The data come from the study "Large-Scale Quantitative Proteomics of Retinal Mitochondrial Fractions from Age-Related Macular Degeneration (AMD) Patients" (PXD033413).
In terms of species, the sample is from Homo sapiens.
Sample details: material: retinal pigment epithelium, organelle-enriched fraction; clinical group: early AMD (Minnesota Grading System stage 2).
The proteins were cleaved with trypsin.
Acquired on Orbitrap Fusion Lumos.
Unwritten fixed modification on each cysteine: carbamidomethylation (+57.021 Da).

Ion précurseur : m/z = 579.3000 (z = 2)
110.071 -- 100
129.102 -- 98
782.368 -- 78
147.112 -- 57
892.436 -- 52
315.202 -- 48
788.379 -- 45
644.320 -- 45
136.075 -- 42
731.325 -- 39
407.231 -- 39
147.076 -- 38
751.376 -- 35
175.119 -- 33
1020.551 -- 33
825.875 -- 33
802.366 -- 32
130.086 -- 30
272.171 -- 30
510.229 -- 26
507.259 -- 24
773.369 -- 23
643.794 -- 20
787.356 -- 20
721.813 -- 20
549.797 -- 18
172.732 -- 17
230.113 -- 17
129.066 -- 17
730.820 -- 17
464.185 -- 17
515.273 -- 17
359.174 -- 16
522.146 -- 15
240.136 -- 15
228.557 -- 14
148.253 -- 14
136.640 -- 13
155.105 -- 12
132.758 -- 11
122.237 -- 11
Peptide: HKEDLQPYK
Reliability: 0.99
Modifications: none
Elemental formula: C52H80N14O16
Theoretical neutral mass: 1156.5877 Da
Bonds covered: 5 of 8
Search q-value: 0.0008
From protein: DnaJ homolog subfamily C member 13 (DNAJC13, O75165)
Observed mass: 1156.585 Da
Peak labels: imm(H) 110.07 | y1-H2O 129.10 | y1-NH3 130.09 | imm(Y) 136.08 | y1 147.11 | y3 407.23 | b4 510.23 | b6 751.38 | y7 892.44 | y8 1020.55